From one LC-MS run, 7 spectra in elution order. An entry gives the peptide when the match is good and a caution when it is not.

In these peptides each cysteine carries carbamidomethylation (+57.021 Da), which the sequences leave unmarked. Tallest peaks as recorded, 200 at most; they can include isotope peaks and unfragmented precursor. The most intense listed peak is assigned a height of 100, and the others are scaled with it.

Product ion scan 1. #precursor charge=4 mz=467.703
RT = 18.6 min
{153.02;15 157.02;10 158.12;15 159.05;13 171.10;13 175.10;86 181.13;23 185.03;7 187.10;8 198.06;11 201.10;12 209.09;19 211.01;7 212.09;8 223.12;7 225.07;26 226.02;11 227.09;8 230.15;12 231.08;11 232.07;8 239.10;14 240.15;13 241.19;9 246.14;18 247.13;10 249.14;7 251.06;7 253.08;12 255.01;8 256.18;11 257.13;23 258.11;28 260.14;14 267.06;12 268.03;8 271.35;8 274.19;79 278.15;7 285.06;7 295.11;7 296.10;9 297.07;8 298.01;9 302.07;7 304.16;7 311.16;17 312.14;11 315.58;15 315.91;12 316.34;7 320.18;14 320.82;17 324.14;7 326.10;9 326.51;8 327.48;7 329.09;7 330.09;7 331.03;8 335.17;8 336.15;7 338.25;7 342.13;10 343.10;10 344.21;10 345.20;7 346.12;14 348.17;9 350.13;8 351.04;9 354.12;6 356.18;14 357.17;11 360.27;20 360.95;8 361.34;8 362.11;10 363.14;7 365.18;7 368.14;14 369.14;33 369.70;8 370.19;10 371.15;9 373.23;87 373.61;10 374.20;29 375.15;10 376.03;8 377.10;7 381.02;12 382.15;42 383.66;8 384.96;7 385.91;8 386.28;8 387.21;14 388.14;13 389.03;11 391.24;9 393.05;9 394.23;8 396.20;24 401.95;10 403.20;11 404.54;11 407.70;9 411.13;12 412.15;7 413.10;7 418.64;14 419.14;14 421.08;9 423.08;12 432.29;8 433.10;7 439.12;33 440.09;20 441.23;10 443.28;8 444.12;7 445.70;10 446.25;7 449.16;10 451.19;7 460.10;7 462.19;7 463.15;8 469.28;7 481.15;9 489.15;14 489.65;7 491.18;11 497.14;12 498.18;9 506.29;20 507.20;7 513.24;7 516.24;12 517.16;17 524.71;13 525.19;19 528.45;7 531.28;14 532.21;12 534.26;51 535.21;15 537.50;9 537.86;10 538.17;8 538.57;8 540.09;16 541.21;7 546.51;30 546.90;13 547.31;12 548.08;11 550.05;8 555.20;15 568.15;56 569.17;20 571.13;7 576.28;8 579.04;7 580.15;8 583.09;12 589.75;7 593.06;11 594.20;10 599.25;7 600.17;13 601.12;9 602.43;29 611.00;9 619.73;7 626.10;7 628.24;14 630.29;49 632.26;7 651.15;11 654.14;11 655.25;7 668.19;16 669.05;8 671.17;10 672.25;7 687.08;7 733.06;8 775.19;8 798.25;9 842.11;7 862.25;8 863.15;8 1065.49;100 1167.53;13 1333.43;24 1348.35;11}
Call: no confident match
Observed mass: 1866.783 Da

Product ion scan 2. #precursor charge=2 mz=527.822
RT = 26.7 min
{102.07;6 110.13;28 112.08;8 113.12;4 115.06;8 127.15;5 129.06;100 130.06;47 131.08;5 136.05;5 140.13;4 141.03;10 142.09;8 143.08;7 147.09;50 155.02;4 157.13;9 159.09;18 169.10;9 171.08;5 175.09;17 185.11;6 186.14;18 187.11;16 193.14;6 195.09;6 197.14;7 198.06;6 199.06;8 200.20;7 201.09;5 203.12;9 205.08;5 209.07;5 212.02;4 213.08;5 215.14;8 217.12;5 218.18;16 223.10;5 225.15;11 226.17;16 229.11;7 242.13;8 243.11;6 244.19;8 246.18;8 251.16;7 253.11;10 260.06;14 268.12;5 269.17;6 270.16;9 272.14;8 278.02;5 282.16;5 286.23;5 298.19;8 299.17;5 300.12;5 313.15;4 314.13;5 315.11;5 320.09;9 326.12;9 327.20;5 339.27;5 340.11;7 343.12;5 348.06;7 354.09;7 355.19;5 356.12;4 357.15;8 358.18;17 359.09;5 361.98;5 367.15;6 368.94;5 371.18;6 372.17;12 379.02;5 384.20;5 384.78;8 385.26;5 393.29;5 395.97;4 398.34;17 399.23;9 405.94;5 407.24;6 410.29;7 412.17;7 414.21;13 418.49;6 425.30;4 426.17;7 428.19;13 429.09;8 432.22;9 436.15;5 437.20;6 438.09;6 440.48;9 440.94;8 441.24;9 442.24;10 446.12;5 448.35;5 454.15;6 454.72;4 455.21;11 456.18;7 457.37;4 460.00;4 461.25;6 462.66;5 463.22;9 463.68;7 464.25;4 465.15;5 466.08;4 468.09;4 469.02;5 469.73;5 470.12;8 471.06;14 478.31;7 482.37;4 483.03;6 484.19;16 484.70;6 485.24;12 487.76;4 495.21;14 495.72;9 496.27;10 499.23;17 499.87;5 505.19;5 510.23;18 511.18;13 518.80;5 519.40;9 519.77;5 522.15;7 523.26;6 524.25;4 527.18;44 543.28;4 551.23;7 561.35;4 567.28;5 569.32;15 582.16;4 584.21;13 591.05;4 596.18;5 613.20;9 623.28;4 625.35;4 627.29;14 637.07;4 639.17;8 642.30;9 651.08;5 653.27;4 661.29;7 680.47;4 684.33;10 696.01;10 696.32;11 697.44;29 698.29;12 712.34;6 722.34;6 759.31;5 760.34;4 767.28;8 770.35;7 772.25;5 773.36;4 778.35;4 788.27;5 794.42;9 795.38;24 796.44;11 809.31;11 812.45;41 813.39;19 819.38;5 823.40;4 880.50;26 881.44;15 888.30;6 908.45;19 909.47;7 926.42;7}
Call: KIN[Deamidated]GKLQPR
Reliability: uncertain
Competing matches: -
Observed mass: 1053.629 Da
Assignments: 175.09 -> y1 | 272.14 -> y2 | 242.13 -> b2 | 357.15 -> b3 | 414.21 -> b4 | 880.50 -> b8 | 157.13 -> y1-H2O | 225.15 -> b2-NH3 | 881.44 -> b8 isotope

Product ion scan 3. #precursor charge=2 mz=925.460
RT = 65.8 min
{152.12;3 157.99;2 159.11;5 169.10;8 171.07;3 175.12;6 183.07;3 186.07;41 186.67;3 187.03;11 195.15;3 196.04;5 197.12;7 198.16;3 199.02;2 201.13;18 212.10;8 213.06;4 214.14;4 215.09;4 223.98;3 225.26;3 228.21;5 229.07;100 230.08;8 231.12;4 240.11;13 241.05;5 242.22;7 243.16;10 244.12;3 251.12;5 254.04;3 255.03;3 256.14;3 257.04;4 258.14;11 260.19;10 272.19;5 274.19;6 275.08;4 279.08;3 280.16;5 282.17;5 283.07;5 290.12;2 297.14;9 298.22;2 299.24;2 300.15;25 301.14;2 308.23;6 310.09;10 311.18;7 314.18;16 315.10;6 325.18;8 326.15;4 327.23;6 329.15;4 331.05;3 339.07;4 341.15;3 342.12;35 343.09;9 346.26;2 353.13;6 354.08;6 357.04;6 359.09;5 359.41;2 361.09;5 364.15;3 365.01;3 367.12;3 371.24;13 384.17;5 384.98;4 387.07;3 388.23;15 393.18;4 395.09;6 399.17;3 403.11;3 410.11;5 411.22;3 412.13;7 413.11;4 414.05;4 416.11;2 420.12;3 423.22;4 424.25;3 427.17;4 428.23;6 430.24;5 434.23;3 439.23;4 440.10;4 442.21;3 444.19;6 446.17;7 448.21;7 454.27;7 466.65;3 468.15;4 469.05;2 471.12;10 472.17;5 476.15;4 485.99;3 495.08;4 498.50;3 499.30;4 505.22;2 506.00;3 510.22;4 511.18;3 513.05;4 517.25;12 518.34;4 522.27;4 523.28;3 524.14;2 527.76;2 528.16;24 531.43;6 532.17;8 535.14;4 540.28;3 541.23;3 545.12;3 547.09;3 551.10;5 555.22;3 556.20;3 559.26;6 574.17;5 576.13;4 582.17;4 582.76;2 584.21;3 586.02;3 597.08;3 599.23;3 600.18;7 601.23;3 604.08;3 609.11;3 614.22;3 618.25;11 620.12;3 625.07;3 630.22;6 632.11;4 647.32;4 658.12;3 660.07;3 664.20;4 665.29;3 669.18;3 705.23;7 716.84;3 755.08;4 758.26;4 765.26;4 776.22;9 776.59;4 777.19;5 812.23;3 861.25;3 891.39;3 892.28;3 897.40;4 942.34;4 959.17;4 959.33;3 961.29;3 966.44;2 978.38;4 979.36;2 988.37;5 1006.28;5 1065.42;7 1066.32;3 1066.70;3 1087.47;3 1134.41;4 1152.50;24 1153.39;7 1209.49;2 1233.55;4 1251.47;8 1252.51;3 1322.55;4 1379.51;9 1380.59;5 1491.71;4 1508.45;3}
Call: [Carbamyl]-GQIEGAVSSSDASTEKLK
Reliability: favoured
Competing matches: -
Observed mass: 1848.905 Da
Assignments: 260.19 -> y2 | 388.23 -> y3 | 517.25 -> y4 | 618.25 -> y5 | 776.22 -> y7 | 891.39 -> y8 | 1065.42 -> y10 | 1152.50 -> y11 | 1251.47 -> y12 | 1379.51 -> y14 | 229.07 -> b2 | 342.12 -> b3 | 471.12 -> b4 | 528.16 -> b5 | 599.23 -> b6 | 959.33 -> b10 | 243.16 -> y2-NH3 | 371.24 -> y3-NH3 | 1233.55 -> y12-H2O | 510.22 -> b5-H2O | 582.17 -> b6-NH3 | 942.34 -> b10-NH3 | 201.13 -> a2 | 314.18 -> a3 | 518.34 -> y4 isotope | 1066.32 -> y10 isotope | 1153.39 -> y11 isotope | 1252.51 -> y12 isotope | 1380.59 -> y14 isotope

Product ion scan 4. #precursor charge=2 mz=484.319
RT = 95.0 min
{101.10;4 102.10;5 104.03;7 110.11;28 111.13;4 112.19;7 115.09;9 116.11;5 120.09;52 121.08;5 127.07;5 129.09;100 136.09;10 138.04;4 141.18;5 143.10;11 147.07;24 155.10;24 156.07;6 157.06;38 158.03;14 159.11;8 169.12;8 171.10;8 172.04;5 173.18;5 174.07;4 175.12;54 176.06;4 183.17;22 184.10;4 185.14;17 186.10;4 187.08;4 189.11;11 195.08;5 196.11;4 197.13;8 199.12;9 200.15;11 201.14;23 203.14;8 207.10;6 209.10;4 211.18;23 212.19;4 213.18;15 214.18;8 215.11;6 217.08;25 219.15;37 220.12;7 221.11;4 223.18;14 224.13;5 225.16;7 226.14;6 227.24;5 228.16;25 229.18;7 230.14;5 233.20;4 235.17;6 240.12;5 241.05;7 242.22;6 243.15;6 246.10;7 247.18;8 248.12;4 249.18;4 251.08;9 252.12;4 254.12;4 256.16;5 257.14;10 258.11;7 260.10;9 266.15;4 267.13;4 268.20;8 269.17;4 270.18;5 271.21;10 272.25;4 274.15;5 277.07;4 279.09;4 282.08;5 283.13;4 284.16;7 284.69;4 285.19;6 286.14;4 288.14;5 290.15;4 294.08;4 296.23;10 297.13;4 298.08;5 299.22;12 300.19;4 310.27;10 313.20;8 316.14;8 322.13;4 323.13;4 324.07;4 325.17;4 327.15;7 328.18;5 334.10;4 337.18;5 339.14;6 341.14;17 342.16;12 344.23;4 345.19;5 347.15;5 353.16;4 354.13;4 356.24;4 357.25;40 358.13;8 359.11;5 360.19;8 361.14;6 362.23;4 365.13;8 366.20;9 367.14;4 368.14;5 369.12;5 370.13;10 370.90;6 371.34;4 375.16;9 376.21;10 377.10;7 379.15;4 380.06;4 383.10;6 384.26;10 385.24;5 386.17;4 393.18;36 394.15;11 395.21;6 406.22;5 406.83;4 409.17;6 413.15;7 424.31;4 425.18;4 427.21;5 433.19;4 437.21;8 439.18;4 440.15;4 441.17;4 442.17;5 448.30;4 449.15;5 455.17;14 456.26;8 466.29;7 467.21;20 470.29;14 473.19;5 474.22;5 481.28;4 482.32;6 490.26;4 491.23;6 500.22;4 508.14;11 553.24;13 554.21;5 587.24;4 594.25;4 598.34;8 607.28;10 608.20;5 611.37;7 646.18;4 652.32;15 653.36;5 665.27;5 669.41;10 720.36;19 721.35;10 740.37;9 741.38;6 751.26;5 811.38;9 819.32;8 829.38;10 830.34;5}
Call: [Carbamyl]-LAAAKLPIK
Reliability: probable
Competing matches: -
Mods: carbamylation on the N-terminus
Intensity explained: 19%
Observed mass: 966.623 Da
Assignments: 147.07 -> y1 | 260.10 -> y2 | 357.25 -> y3 | 470.29 -> y4 | 669.41 -> y6 | 740.37 -> y7 | 811.38 -> y8 | 157.06 -> b1 | 228.16 -> b2 | 299.22 -> b3 | 370.13 -> b4 | 611.37 -> b6 | 481.28 -> b5-NH3 | 129.09 -> a1 | 200.15 -> a2 | 271.21 -> a3 | 358.13 -> y3 isotope

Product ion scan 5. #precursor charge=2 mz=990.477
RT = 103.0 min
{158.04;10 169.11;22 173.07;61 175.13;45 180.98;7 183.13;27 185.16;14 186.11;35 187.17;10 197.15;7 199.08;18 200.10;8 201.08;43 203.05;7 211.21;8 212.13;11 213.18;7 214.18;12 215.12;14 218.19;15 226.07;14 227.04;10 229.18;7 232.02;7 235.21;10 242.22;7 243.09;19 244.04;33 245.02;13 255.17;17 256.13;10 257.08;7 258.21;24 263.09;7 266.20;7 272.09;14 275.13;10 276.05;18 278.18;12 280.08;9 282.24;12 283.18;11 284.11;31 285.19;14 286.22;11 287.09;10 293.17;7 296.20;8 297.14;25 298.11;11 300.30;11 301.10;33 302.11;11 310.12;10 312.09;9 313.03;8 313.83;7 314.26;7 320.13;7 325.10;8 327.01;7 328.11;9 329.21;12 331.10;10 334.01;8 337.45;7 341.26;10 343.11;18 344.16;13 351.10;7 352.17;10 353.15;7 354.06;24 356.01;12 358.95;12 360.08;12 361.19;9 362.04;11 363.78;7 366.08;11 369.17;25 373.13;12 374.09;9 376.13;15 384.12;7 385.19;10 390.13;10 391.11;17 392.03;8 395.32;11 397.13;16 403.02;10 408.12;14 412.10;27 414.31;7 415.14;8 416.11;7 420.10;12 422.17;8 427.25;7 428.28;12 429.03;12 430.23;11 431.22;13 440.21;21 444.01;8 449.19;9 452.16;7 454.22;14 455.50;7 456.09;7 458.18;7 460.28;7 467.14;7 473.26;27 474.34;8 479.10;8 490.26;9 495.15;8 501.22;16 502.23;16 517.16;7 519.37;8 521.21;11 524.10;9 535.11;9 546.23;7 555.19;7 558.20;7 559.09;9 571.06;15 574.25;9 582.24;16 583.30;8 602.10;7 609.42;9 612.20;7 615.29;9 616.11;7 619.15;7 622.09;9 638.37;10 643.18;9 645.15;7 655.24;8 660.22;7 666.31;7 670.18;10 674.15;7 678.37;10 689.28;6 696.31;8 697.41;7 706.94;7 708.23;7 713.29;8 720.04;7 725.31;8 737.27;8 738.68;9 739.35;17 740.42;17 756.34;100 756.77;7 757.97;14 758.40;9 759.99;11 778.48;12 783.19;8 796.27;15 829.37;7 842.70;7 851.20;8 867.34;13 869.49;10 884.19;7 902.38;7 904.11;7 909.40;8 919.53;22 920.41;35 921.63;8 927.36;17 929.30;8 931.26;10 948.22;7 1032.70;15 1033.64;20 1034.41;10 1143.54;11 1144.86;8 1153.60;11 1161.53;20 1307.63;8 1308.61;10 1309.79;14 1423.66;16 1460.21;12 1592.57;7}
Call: [Carbamyl]-EAEGQDFQLYPGELGKR
Reliability: probable
Competing matches: -
Mods: carbamylation on the N-terminus
Intensity explained: 19%
Observed mass: 1978.939 Da
Assignments: 175.13 -> y1 | 360.08 -> y3 | 473.26 -> y4 | 756.34 -> y7 | 919.53 -> y8 | 460.28 -> y8++ | 1032.70 -> y9 | 1307.63 -> y11 | 173.07 -> b1 | 244.04 -> b2 | 373.13 -> b3 | 558.20 -> b5 | 948.22 -> b8 | 158.04 -> y1-NH3 | 739.35 -> y7-NH3 | 902.38 -> y8-NH3 | 226.07 -> b2-H2O | 412.10 -> b4-H2O | 655.24 -> b6-H2O | 645.15 -> a6 | 474.34 -> y4 isotope

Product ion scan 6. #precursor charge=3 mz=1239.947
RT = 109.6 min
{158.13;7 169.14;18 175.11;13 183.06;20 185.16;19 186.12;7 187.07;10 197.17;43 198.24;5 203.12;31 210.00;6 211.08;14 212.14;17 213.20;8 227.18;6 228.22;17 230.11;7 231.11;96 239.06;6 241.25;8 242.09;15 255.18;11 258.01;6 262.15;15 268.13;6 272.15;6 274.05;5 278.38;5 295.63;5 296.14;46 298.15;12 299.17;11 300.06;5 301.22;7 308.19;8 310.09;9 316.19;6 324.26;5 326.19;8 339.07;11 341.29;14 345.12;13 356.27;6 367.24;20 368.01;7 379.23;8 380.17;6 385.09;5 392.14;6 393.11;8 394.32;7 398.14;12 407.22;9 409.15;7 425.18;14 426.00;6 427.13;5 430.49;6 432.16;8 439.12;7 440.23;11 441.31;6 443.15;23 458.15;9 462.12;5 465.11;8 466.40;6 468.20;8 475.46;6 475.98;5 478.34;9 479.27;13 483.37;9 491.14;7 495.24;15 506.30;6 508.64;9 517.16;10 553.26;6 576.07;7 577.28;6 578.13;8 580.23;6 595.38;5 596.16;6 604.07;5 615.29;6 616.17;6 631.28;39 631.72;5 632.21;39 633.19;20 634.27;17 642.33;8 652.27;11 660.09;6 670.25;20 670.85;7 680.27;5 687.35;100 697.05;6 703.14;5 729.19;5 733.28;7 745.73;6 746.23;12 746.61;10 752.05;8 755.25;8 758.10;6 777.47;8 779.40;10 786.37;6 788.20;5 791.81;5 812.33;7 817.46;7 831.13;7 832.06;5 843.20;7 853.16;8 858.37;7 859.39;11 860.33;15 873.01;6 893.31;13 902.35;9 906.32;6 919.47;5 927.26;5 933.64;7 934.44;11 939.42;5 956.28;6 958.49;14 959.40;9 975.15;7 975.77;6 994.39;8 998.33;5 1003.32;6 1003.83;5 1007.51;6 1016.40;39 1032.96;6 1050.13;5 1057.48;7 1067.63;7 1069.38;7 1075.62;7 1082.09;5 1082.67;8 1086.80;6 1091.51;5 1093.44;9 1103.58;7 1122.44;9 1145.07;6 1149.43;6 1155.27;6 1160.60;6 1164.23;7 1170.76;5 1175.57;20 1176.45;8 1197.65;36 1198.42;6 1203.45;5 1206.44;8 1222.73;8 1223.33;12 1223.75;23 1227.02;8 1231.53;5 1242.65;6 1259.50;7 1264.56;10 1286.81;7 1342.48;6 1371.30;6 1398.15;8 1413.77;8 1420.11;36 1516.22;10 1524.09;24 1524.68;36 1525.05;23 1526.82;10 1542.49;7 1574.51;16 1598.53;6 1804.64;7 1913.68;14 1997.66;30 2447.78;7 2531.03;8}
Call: TELVKVPLPVVAQTAPEQQEENN[Deamidated]ADNRDNGGMPR
Reliability: outside chance
Competing matches: TELVKVPLPVVAQTAPEQQEEN[Deamidated]NADNRDNGGMPR, outside chance; TELVKVPLPVVAQTAPEQQEENNADNRDNGGMPR picked at isotope +1, outside chance; TELVKVPLPVVAQTAPEQQ[Deamidated]EENNADNRDNGGMPR, outside chance
Observed mass: 3716.819 Da
Assignments (first sequence): 175.11 -> y1 | 272.15 -> y2 | 517.16 -> y5 | 631.28 -> y6 | 746.23 -> y7 | 902.35 -> y8 | 1016.40 -> y9 | 508.64 -> y9++ | 1122.44 -> y20++ | 1420.11 -> y26++ | 1524.68 -> y28++ | 1574.51 -> y29++ | 1206.44 -> y33+++ | 231.11 -> b2 | 443.15 -> b4 | 670.25 -> b6 | 1175.57 -> b11 | 255.18 -> y2-NH3 | 385.09 -> y3-H2O | 326.19 -> b3-H2O | 425.18 -> b4-H2O | 553.26 -> b5-H2O | 652.27 -> b6-H2O | 203.12 -> a2 | 1176.45 -> b11 isotope

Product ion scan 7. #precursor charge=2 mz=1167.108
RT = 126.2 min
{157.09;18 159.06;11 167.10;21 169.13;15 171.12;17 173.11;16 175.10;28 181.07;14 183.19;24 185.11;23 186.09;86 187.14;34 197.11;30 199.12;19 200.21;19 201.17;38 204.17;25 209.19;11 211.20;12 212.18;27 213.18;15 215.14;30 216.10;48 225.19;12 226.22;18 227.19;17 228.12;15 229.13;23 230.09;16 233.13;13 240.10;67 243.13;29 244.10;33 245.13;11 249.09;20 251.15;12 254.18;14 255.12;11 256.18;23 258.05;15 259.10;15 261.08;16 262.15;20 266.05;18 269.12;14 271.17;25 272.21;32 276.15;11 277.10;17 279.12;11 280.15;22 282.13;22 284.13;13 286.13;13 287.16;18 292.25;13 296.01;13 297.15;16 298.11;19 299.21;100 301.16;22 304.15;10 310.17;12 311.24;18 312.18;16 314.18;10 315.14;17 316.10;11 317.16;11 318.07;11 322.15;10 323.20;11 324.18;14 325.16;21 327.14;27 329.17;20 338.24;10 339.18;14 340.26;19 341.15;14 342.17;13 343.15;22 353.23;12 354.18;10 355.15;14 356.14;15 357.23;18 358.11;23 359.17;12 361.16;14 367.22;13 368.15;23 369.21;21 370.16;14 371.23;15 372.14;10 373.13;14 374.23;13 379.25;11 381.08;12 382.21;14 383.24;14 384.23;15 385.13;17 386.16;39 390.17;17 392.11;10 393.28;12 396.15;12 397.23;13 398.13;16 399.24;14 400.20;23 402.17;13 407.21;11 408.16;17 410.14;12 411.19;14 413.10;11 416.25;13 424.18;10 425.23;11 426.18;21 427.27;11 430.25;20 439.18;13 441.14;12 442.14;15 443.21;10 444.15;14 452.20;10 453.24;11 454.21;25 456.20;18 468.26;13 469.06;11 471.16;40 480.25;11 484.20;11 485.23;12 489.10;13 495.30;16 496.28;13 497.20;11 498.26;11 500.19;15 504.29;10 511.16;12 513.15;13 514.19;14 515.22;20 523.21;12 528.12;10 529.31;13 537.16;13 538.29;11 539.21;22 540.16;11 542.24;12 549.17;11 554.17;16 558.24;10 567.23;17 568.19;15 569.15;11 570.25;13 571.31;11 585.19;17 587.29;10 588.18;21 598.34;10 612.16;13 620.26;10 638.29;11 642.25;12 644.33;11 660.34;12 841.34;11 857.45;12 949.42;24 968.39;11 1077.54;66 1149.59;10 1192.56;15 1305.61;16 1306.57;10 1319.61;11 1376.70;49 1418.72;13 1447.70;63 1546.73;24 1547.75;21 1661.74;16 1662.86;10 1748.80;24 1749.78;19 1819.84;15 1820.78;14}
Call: [Carbamyl]-AAISQASDVAALDNVRVEYLGK
Reliability: probable
Competing matches: -
Mods: carbamylation on the N-terminus
Intensity explained: 21%
Observed mass: 2332.201 Da
Assignments: 204.17 -> y2 | 317.16 -> y3 | 480.25 -> y4 | 1077.54 -> y9 | 1192.56 -> y10 | 1305.61 -> y11 | 1376.70 -> y12 | 1447.70 -> y13 | 1546.73 -> y14 | 1748.80 -> y16 | 1819.84 -> y17 | 186.09 -> b2 | 386.16 -> b4 | 514.19 -> b5 | 585.19 -> b6 | 368.15 -> b4-H2O | 567.23 -> b6-H2O | 271.17 -> a3 | 644.33 -> a7 | 299.21 -> b3 or y3-H2O | 1306.57 -> y11 isotope | 1547.75 -> y14 isotope | 1749.78 -> y16 isotope | 1820.78 -> y17 isotope

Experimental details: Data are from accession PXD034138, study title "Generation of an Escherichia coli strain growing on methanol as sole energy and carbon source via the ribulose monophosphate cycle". Source organism: Escherichia coli. Sample details: material: cells. The peptides come from proteins digested with trypsin. Acquisition instrument: Orbitrap Fusion Lumos. Expect fragment mass errors of up to 0.5 m/z.